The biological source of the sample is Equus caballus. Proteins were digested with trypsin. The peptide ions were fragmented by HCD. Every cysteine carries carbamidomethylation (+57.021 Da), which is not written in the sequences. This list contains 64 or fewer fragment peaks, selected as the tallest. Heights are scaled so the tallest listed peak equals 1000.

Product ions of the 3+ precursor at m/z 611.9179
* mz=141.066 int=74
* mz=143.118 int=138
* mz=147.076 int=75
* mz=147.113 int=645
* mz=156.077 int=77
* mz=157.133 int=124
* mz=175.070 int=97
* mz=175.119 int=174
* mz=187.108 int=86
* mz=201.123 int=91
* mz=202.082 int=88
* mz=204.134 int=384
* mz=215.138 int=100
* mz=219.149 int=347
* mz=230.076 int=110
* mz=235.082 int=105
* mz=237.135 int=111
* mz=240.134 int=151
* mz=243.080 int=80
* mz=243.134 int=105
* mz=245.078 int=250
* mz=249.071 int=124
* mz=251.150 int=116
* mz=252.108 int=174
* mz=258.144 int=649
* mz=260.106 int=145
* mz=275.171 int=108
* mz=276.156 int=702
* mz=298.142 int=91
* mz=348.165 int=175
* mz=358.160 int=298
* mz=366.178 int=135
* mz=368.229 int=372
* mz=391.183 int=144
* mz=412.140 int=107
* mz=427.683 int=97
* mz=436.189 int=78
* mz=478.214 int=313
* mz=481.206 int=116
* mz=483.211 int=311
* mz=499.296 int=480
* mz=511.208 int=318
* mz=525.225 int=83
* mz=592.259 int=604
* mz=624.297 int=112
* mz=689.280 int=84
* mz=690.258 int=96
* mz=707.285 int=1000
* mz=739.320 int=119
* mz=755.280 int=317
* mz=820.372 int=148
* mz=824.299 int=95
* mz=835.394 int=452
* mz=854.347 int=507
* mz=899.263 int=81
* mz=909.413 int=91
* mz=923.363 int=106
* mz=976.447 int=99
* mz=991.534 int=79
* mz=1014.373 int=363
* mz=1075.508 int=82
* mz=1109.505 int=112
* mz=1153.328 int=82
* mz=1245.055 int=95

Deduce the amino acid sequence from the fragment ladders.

The neutral mass calculated from the precursor m/z 611.9179 and charge 3+ is 1832.732 Da.

Reading from the C-terminal end, the y series starts at water plus a proton (19.018):
y1 147.113: +128.095 = K
y2 276.156: +129.043 = E
y3 391.183: +115.027 = D
y4 478.214: +87.031 = S
y5 592.259: +114.045 = N
y6 707.285: +115.026 = D
y7 820.372: +113.087 = L/I
How far from the last y ion to MH+? 1013.37 = an unresolved gap

From a start of one proton (1.007), the b ions read from the N-terminal end:
b2 260.106: +259.099 = a gap that fits C(+57.02) + V, or M + Q (order open)
b4 511.208: +251.102 = a gap that fits H + N (order open)
b5 624.297: +113.089 = L/I
b6 739.320: +115.023 = D
b7 854.347: +115.027 = D
b8 1014.373: +160.026 = C(+57.02)

That gives [gap 259.099][gap 251.102]LDDCLDNSDEK; these steps do not settle the rest. L = Leu or Ile.

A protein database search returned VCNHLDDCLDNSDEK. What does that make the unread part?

259.099: VC[Carbamidomethyl], 259.099 by calculation
251.102: NH, 251.102 by calculation
Calculated mass 1832.731 Da; observed 1832.732 Da.

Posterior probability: 0.99
Peak labels: 147.113: y1; 202.082: int(NS); 230.076: int(DN); 245.078: int(DE); 251.150: int(HL); 252.108: int(NH); 258.144: y2-H2O; 260.106: b2; 276.156: y2; 366.178: int(HLD); 391.183: y3; 412.140: int(CNH); 478.214: y4; 481.206: int(HLDD); 483.211: a4; 511.208: b4; 525.225: int(CNHL); 592.259: y5; 624.297: b5; 689.280: y6-H2O; 690.258: y6-NH3; 707.285: y6; 739.320: b6; 820.372: y7; 854.347: b7; 1014.373: b8